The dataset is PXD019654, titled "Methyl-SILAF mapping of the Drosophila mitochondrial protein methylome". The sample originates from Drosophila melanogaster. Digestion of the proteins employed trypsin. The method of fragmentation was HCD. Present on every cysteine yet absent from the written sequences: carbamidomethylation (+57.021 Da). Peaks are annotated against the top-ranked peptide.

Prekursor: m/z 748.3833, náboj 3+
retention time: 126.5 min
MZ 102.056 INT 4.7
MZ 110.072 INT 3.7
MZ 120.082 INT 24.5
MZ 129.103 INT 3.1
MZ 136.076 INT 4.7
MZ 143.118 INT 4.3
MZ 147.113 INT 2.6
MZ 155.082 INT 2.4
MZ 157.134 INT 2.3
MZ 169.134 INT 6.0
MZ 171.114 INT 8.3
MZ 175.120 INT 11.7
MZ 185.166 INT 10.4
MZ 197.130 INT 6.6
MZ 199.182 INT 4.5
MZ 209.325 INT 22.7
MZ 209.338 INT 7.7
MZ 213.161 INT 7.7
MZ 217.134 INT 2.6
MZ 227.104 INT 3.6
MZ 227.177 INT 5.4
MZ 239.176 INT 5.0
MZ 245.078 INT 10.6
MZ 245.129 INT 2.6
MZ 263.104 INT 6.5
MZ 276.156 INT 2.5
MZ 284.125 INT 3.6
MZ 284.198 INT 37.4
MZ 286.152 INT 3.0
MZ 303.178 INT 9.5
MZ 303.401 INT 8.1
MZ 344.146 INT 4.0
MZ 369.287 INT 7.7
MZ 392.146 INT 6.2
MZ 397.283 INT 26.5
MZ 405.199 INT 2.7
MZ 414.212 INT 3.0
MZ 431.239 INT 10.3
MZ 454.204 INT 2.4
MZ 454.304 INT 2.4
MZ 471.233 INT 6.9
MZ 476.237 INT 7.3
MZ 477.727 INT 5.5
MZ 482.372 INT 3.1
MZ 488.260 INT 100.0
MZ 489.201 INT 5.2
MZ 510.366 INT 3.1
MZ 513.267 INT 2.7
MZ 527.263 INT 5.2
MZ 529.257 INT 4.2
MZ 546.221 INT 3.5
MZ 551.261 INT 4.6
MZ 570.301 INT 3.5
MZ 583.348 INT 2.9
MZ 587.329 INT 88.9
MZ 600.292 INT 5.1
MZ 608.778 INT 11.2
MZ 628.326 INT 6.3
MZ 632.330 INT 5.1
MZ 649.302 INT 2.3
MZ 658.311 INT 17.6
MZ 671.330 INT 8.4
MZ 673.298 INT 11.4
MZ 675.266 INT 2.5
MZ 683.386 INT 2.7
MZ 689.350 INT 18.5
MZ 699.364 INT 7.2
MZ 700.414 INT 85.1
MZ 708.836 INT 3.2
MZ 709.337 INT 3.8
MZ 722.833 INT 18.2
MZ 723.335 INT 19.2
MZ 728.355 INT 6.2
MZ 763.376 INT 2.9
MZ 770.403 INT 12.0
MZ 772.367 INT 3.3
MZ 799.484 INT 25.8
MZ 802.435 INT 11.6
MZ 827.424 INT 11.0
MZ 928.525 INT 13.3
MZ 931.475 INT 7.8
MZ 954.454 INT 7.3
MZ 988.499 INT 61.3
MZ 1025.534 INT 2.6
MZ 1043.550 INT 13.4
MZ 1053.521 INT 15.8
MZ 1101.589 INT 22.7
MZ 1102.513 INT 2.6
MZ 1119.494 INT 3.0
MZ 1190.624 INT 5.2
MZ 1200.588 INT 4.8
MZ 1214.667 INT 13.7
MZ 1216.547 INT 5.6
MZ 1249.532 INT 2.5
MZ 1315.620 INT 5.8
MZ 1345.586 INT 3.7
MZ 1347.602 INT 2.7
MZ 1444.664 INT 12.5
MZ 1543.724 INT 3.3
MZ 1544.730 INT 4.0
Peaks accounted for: y1 = 175.120; y3 = 303.178; y4 = 431.239; y5 = 488.260; y6 = 587.329; y7 = 700.414; y8 = 799.484; y9 = 928.525; y10 = 1043.550; y11 = 1190.624; b2 = 197.130; b5 = 628.326; b6 = 699.364; b7 = 770.403; b8 = 827.424; b8(2+) = 414.212; b10 = 1053.521; b10(2+) = 527.263; b11 = 1200.588; b12 = 1315.620; b12(2+) = 658.311; b13 = 1444.664; b13(2+) = 722.833; b14 = 1543.724; b14(2+) = 772.367; y3-17 = 286.152; y5-17 = 471.233; y6-17 = 570.301; y7-17 = 683.386; y10-18 = 1025.534; b12-18(2+) = 649.302; a2 = 169.134; int GP = 155.082; int VL-28 = 185.166; int VL = 213.161; int PF-28 = 217.134; int PE = 227.104; int DE = 245.078; int PF = 245.129; int FD = 263.104; int GPE = 284.125; int DEV = 344.146; int EFD = 392.146; int PEFD = 489.201; int PFFH = 529.257; int PFFHA = 600.292; int PFFHAA = 671.330; E immonium = 102.056; H immonium = 110.072; F immonium = 120.082; b13(2+) iso1 = 723.335; b14 iso1 = 1544.730
Best hit: VPFFHAAGPEFDEVLVGQGAR (prob. 0.99)
Formula: C104H151N27O29; Calculated monoisotopic mass: 2242.1171 Da; Precursor error: +4.9 ppm; Protein: ATP-dependent zinc metalloprotease YME1L (YME1L, F3YDF1); Residues: 363-383; Order not shown by the fragments: V1-P2, F3-H5, P9-E10, G19-A20